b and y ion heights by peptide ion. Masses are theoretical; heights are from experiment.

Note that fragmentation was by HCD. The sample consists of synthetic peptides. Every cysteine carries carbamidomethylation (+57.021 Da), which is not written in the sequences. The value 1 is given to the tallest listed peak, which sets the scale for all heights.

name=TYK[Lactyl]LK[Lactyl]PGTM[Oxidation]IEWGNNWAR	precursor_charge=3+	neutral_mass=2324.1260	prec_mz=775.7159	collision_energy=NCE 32
peak_mz | relative abundance | annotation
1547.706 | 0.09 | y13
1292.584 | 0.01 | y10
1180.592 | 0.03 | b9
1145.549 | 0.45 | y9
1040.496 | 0.02 | b16++
1033.556 | 0.06 | b8
1032.465 | 0.28 | y8
947.456 | 0.12 | b15++
903.422 | 0.84 | y7
833.413 | 0.12 | b13++
778.435 | 0.10 | b5
774.357 | 0.16 | y13++
725.830 | 0.14 | y12++
717.343 | 1.00 | y6
697.320 | 0.05 | y11++
660.321 | 0.15 | y5
590.800 | 0.04 | b9++
578.318 | 0.47 | b4
546.278 | 0.16 | y4
465.234 | 0.62 | b3
265.118 | 0.04 | b2
246.156 | 0.10 | y2
175.119 | 0.83 | y1

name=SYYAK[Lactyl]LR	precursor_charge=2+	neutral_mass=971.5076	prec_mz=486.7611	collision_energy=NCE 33
peak_mz | relative abundance | annotation
885.483 | 0.02 | y6
722.420 | 1.00 | y5
559.356 | 0.50 | y4
488.319 | 0.18 | y3
414.166 | 0.01 | b3
361.713 | 0.02 | y5++
288.203 | 0.07 | y2
251.103 | 0.12 | b2
175.119 | 0.16 | y1

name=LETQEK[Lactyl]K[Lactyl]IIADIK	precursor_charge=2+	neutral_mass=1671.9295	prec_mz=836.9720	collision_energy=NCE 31
peak_mz | relative abundance | annotation
1430.810 | 0.13 | y11
1413.747 | 0.01 | b11
1329.762 | 0.06 | y10
1298.720 | 0.03 | b10
1201.704 | 0.50 | y9
1114.599 | 0.16 | b8
1072.661 | 0.32 | y8
1001.515 | 0.24 | b7
872.545 | 0.52 | y7
801.399 | 0.17 | b6
715.909 | 0.09 | y11++
672.429 | 0.48 | y6
665.385 | 0.13 | y10++
614.345 | 0.01 | b9++
601.356 | 0.04 | y9++
601.283 | 0.19 | b5
559.345 | 0.70 | y5
536.834 | 0.05 | y8++
472.240 | 0.17 | b4
446.261 | 0.88 | y4
375.224 | 0.35 | y3
344.182 | 0.30 | b3
260.197 | 1.00 | y2
243.134 | 0.87 | b2
147.113 | 0.92 | y1

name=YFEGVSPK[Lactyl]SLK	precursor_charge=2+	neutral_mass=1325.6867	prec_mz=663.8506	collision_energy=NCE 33
peak_mz | relative abundance | annotation
1163.631 | 0.13 | y10
1016.562 | 1.00 | y9
887.520 | 0.89 | y8
830.498 | 0.18 | y7
731.430 | 0.72 | y6
644.398 | 0.84 | y5
547.345 | 0.12 | y4
347.229 | 0.23 | y3
322.703 | 0.07 | y5++
311.139 | 0.51 | b2
260.197 | 0.09 | y2
147.113 | 0.13 | y1

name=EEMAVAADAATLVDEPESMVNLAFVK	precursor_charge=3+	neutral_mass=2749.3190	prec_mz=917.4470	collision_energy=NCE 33
peak_mz | relative abundance | annotation
1577.788 | 0.09 | y14
1478.720 | 0.14 | y13
1363.693 | 0.07 | y12
1234.650 | 0.41 | y11
1137.597 | 0.08 | y10
1060.533 | 1.00 | y20++
1008.555 | 0.16 | y9
921.523 | 0.05 | y8
896.464 | 0.08 | y16++
888.377 | 0.08 | b9
817.340 | 0.06 | b8
790.482 | 0.12 | y7
702.313 | 0.06 | b7
691.414 | 0.11 | y6
682.350 | 0.05 | y12++
631.276 | 0.04 | b6
617.829 | 0.09 | y11++
577.371 | 0.05 | y5
560.238 | 0.06 | b5
464.287 | 0.07 | y4
461.170 | 0.06 | b4
393.250 | 0.11 | y3
390.133 | 0.08 | b3
259.092 | 0.15 | b2
246.181 | 0.04 | y2
197.128 | 0.08 | y3++
147.113 | 0.23 | y1

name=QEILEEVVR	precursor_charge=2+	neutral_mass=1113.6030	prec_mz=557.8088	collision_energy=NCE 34
peak_mz | relative abundance | annotation
986.552 | 0.28 | y8
940.499 | 0.01 | b8
857.509 | 0.73 | y7
744.425 | 1.00 | y6
631.341 | 0.85 | y5
613.319 | 0.10 | b5
502.298 | 0.45 | y4
484.277 | 0.03 | b4
429.258 | 0.01 | y7++
373.256 | 0.17 | y3
372.716 | 0.02 | y6++
371.193 | 0.08 | b3
274.187 | 0.08 | y2
258.108 | 0.21 | b2
175.119 | 0.32 | y1

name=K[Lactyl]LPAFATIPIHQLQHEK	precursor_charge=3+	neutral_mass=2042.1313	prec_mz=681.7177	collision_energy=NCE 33
peak_mz | relative abundance | annotation
1414.780 | 0.06 | y12
1343.743 | 0.09 | y11
1242.695 | 0.08 | y10
1129.611 | 1.00 | y9
1032.558 | 0.04 | y8
919.474 | 0.08 | y7
865.473 | 0.24 | y15++
816.946 | 0.08 | y14++
782.416 | 0.06 | y6
781.428 | 0.14 | y13++
707.894 | 0.07 | y12++
672.375 | 0.04 | y11++
654.357 | 0.06 | y5
621.851 | 0.04 | y10++
565.309 | 0.25 | y9++
460.241 | 0.03 | y7++
413.214 | 0.10 | y3
314.207 | 0.18 | b2
276.155 | 0.04 | y2
147.113 | 0.19 | y1

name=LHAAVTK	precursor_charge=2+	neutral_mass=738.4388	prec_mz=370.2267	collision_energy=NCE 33
peak_mz | relative abundance | annotation
492.293 | 0.07 | b5
393.224 | 0.24 | b4
347.229 | 0.59 | y3
322.187 | 0.02 | b3
251.150 | 1.00 | b2
248.160 | 0.52 | y2
147.113 | 0.45 | y1

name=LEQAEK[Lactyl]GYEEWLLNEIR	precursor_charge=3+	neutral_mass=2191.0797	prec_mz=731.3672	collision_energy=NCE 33
peak_mz | relative abundance | annotation
1201.621 | 0.18 | y9
1072.579 | 0.61 | y8
943.536 | 0.87 | y7
757.457 | 0.76 | y6
644.373 | 1.00 | y5
531.289 | 0.55 | y4
496.240 | 0.04 | b8++
417.246 | 0.11 | y3
288.203 | 0.38 | y2
243.134 | 0.09 | b2
175.119 | 0.38 | y1

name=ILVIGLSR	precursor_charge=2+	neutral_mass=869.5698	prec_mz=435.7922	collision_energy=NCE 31
peak_mz | relative abundance | annotation
757.493 | 0.21 | y7
696.465 | 0.01 | b7
644.409 | 1.00 | y6
545.341 | 0.56 | y5
496.349 | 0.01 | b5
439.328 | 0.01 | b4
432.257 | 0.41 | y4
379.250 | 0.01 | y7++
326.244 | 0.10 | b3
322.708 | 0.03 | y6++
273.174 | 0.01 | y5++
262.151 | 0.03 | y2
227.175 | 0.71 | b2
175.119 | 0.15 | y1

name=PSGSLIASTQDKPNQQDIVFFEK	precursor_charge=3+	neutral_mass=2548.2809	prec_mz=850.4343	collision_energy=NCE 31
peak_mz | relative abundance | annotation
1836.913 | 0.07 | y15
1364.684 | 0.15 | y11
1183.105 | 0.07 | y21++
1111.079 | 0.25 | y19++
1025.530 | 0.06 | y8
997.995 | 1.00 | y17++
962.476 | 0.07 | y16++
942.489 | 0.11 | b10
884.429 | 0.11 | b17++
868.436 | 0.10 | y14++
804.407 | 0.05 | y13++
782.445 | 0.07 | y6
746.893 | 0.04 | y12++
669.361 | 0.17 | y5
570.292 | 0.27 | y4
555.314 | 0.14 | b6
442.230 | 0.23 | b5
276.155 | 0.22 | y2
242.114 | 0.06 | b3
185.092 | 0.06 | b2
147.113 | 0.09 | y1

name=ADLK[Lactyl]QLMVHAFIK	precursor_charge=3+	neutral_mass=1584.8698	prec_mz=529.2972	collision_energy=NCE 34
peak_mz | relative abundance | annotation
1086.613 | 0.50 | y9
958.554 | 0.90 | y8
845.470 | 1.00 | y7
741.414 | 0.13 | b6
714.430 | 0.48 | y6
643.868 | 0.40 | y10++
615.361 | 0.94 | y5
479.781 | 0.19 | y8++
478.302 | 0.60 | y4
407.265 | 0.31 | y3
308.184 | 0.17 | y5++
300.155 | 0.19 | b3
260.197 | 0.44 | y2
187.071 | 0.65 | b2
147.113 | 0.75 | y1

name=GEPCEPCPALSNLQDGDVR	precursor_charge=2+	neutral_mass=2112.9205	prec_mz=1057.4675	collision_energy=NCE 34
peak_mz | relative abundance | annotation
1939.816 | 0.02 | b18
1840.748 | 0.36 | b17
1725.721 | 0.03 | b16
389.214 | 0.05 | y3
274.187 | 1.00 | y2
175.119 | 0.20 | y1

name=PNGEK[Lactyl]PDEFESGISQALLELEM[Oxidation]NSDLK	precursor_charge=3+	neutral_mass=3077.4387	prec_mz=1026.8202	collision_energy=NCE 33
peak_mz | relative abundance | annotation
1606.799 | 0.06 | y14
1472.654 | 0.16 | b13
1391.709 | 0.12 | y12
1359.570 | 0.49 | b12
1320.672 | 0.31 | y11
1302.548 | 0.08 | b11
1215.516 | 0.20 | b10
1207.588 | 0.53 | y10
1094.503 | 0.55 | y9
1086.474 | 0.20 | b9
965.461 | 0.39 | y8
939.405 | 0.27 | b8
879.894 | 0.38 | b16++
852.377 | 0.46 | y7
810.363 | 0.09 | b7
780.347 | 0.06 | b14++
736.831 | 0.06 | b13++
723.334 | 0.28 | y6
598.283 | 1.00 | b5
576.299 | 0.15 | y5
470.206 | 0.05 | b8++
462.256 | 0.13 | y4
398.167 | 0.30 | b4
375.224 | 0.11 | y3
269.124 | 0.09 | b3
260.197 | 0.19 | y2
212.103 | 0.12 | b2
147.113 | 0.30 | y1